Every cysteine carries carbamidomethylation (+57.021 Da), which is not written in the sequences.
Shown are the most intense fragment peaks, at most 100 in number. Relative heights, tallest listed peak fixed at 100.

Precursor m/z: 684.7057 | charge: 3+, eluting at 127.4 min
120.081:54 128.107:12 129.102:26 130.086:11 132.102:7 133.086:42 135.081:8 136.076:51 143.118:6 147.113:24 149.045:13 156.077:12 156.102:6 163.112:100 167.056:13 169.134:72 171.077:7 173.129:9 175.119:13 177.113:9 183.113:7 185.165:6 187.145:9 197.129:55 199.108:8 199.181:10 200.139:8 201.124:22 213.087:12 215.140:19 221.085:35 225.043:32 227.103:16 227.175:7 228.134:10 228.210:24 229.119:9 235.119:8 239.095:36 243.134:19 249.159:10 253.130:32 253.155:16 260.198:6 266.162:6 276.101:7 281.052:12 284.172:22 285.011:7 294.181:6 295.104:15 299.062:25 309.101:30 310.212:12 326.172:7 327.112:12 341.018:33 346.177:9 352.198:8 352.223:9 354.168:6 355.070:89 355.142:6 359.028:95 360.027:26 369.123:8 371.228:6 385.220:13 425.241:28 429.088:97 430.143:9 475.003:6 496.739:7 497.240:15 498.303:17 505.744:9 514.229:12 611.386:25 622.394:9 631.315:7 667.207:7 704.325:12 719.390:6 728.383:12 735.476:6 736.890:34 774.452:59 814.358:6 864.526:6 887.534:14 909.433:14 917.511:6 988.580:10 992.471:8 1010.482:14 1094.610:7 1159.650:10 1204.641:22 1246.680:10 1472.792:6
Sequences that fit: {"(+42.01)-LPVIDPESGNTLYILTHK": "85%"}
Modifications: acetylation on the N-terminus
Mass error: +0.7 ppm
Intensity explained: 21%
Source protein: 5'-AMP-activated protein kinase subunit gamma-1 (PRKAG1, P54619)
Location: 153-170
Protein's organism: Homo sapiens
What each peak is: y1 = 147.113; y2 = 284.172; y3 = 385.220; y4 = 498.303; y5 = 611.386; y6 = 774.452; y7 = 887.534; y8 = 988.580; y10 = 1159.650; y11 = 1246.680; y13 = 1472.792; y13++ = 736.890; b1 = 156.102; b2 = 253.155; b3 = 352.223; y1-H2O = 129.102; y1-NH3 = 130.086; y2-H2O = 266.162; y13-NH3++ = 728.383; a1 = 128.107; immonium Y = 136.076

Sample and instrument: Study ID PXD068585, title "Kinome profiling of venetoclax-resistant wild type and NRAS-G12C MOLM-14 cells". The sample analysed here came from Homo sapiens. Sample details: strain: MOLM-14; material: cells; genotype: NRAS G12C; extract: multiplexed kinase inhibitor bead enrichment. The protein sample was treated with trypsin for digestion. Instrument = Q Exactive HF; fragmentation = HCD.